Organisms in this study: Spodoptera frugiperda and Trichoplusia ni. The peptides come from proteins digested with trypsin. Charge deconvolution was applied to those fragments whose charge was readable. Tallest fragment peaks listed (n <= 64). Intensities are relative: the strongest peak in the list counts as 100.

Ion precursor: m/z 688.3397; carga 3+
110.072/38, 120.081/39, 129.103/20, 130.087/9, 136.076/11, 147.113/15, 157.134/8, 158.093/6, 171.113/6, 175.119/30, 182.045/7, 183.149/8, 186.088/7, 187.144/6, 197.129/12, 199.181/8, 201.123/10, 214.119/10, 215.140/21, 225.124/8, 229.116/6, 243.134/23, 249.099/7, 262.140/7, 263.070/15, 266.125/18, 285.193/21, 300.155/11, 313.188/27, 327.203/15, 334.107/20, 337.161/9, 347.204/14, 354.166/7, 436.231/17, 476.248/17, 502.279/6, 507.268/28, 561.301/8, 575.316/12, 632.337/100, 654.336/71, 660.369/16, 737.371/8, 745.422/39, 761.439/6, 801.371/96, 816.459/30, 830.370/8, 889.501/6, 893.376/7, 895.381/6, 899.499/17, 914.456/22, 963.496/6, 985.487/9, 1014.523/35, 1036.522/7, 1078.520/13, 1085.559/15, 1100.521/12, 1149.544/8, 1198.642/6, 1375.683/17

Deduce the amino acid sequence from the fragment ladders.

The precursor ion (m/z 688.3397, charge 3+) has a neutral mass of 2061.997 Da.

y series (read from the C-terminus; start 19.018, water plus a proton):
y1 175.119: +156.101 = R
y3 347.204: +172.085 = perhaps A + T (order unknown)
y4 476.248: +129.044 = E
y5 575.316: +99.068 = V
y6 632.337: +57.021 = G
y7 745.422: +113.085 = L/I
y8 816.459: +71.037 = A
y9 963.496: +147.037 = M(+15.99)
y10 1078.520: +115.024 = D
Subtracting the last y ion from MH+: 984.48 = a gap that this step does not resolve

From a start of one proton (1.007), the b ions read from the N-terminal end:
b2 266.125: +265.118 = perhaps H + Q (order unknown)
b3 337.161: +71.036 = A
b4 436.231: +99.070 = V
b5 507.268: +71.037 = A
b6 654.336: +147.068 = F
b7 801.371: +147.035 = M(+15.99)
b8 914.456: +113.085 = L/I
b9 985.487: +71.031 = A
b10 1100.521: +115.034 = D

Partial sequence: (265.118 Da)AVAFM[+15.9949]LADM[+15.9949]ALGVE(172.085 Da)R. L is written for L/I.

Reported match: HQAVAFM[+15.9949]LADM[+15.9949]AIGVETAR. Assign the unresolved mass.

HQ accounts for the 265.118 gap (calc. 265.117).
TA accounts for the 172.085 gap (calc. 172.085).
The peptide's calculated mass is 2061.998 Da.

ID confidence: very strong
Assignments:
175.119 y1
347.204 y3
476.248 y4
575.316 y5
632.337 y6
745.422 y7
816.459 y8
963.496 y9
1078.520 y10
266.125 b2
337.161 b3
436.231 b4
507.268 b5
654.336 b6
801.371 b7
914.456 b8
985.487 b9
1100.521 b10
158.093 y1-NH3
899.499 y9-CH4SO
1014.523 y10-CH4SO
1085.559 y11-CH4SO
1198.642 y12-CH4SO
249.099 b2-NH3
737.371 b7-CH4SO
1036.522 b10-CH4SO
171.113 int. AV
263.070 int. DM[+15.9949]
300.155 int. LAD
334.107 int. ADM[+15.9949]
110.072 immonium H
120.081 immonium F